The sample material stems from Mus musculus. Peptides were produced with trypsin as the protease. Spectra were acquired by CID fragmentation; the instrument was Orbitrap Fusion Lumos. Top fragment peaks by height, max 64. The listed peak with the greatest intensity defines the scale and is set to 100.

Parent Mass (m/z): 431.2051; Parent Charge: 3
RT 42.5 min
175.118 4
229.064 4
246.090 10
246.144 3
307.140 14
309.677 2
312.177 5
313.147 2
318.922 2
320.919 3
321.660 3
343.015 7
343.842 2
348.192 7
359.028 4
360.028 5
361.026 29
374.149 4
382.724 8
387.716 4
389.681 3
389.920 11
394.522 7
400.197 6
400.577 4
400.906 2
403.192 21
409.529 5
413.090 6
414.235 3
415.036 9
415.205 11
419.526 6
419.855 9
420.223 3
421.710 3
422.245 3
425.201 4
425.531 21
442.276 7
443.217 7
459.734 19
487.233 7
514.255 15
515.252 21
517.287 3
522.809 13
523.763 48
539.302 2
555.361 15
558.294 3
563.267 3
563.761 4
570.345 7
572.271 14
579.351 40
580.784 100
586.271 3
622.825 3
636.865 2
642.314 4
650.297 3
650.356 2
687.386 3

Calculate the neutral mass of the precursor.
1290.593 Da, calculated as (m/z − 1.00728) × 3.

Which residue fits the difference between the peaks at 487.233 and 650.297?
The observed gap, 163.064, agrees with the residue mass of tyrosine (Y), 163.063.

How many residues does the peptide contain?
The peptide is 10 residues long.

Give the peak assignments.
175.12 y1, 229.06 b2-17, 246.09 b2, 312.18 y2, 313.15 y5-17^2, 321.66 y5^2, 374.15 b3, 403.19 y6^2, 425.20 precursor-18^3, 425.53 precursor-17^3, 443.22 y3, 459.73 y7^2, 487.23 b4, 514.26 y4, 515.25 y8-17^2, 523.76 y8^2, 572.27 y9-17^2, 580.78 y9^2, 642.31 y5, 650.30 b5

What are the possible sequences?
MNQLYQAMHR - 99%

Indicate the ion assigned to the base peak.
The peak at m/z 580.784 is assigned to y9^2, which represents the last 9 residues (NQLYQAMHR), charge 2+.